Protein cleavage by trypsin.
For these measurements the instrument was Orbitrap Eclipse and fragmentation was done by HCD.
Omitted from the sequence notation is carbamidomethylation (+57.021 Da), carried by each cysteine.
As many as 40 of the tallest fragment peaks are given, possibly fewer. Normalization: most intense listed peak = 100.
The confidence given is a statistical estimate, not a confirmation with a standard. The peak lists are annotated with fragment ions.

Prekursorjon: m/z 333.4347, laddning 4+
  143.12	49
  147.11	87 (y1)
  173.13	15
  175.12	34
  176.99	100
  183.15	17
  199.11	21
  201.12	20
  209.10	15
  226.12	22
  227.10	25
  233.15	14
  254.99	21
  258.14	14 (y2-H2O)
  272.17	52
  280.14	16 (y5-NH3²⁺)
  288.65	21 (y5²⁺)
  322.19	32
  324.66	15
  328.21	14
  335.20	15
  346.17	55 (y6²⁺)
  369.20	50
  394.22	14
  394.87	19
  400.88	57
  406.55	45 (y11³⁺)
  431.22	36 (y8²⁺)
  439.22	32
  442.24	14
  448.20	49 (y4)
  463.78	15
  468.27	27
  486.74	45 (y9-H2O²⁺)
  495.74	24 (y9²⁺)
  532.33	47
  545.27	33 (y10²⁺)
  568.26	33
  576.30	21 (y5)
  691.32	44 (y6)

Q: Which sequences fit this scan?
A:
1. LKVEGLDKDGEK (prob. 0.99)

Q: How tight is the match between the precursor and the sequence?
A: Referenced to the computed m/z of 333.4358, the error is -3.2 ppm.